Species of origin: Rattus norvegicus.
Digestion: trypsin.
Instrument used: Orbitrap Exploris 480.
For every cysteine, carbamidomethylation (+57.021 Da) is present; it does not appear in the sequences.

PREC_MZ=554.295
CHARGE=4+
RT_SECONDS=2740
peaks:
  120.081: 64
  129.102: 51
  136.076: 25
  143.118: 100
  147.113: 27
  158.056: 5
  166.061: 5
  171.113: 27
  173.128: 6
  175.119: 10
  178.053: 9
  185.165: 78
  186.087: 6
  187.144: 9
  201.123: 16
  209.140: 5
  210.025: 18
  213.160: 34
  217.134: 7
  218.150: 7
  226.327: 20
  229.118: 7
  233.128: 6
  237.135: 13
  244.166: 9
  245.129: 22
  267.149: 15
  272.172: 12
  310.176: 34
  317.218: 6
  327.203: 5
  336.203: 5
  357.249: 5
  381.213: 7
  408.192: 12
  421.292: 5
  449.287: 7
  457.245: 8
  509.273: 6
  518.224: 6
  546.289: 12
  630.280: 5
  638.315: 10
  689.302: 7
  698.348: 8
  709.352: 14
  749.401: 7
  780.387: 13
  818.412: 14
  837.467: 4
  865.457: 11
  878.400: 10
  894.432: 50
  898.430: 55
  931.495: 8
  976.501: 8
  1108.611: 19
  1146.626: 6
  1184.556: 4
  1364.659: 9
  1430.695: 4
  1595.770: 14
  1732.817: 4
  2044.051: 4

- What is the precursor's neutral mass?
  With 1.00728 as the proton mass, (m/z − 1.00728) × 4 = 2213.151 Da.

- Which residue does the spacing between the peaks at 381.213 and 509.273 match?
  Difference 128.060, in line with glutamine (Q) (residue mass 128.059).

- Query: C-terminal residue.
  K, lysine.

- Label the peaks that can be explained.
  129.102: y1-18
136.076: imm(Y)
143.118: a2
147.113: y1
171.113: b2
201.123: y2-17
218.150: y2
336.203: internal-VVH
381.213: y3
449.287: internal-LVVH
509.273: y4
518.224: internal-QPYE
638.315: y5
898.430: y7
1184.556: y10
1595.770: y14
1732.817: y15
2044.051: y18

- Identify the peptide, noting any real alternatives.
  AVLVVHPDKATGQPYEQYAK - 0.99

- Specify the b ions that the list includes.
  b2.